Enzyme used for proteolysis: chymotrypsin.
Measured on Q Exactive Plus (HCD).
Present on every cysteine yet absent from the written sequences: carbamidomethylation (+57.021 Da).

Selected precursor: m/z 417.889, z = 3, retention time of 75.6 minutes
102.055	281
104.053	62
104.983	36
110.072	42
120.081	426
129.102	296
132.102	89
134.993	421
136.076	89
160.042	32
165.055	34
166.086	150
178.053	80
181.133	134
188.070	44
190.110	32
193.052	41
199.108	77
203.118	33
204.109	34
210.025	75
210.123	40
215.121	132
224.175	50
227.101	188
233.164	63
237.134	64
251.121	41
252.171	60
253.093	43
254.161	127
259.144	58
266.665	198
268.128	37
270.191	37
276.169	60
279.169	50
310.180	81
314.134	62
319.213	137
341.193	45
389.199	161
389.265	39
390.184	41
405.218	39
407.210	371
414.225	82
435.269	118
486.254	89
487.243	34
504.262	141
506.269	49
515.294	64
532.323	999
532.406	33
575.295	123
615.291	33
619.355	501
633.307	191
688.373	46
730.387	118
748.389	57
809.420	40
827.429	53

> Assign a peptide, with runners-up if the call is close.
KFMPESPRFL (very high, 99%)

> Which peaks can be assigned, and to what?
102.055 = imm. E, 104.053 = imm. M, 120.081 = imm. F, 132.102 = y1, 199.108 = int PE-CO, 204.109 = b3++, 227.101 = int PE, 254.161 = int PR, 259.144 = b2-NH3, 266.665 = y4++, 276.169 = b2, 279.169 = y2, 310.180 = y5++, 314.134 = int PES, 341.193 = int SPR, 389.199 = b3-H2O, 390.184 = b3-NH3, 407.210 = b3, 414.225 = y7-H2O++, 435.269 = y3, 486.254 = b4-H2O, 487.243 = b8++, 504.262 = b4, 515.294 = y4-NH3, 532.323 = y4, 615.291 = b5-H2O, 619.355 = y5, 633.307 = b5, 730.387 = y6-H2O, 748.389 = y6, 827.429 = y7-H2O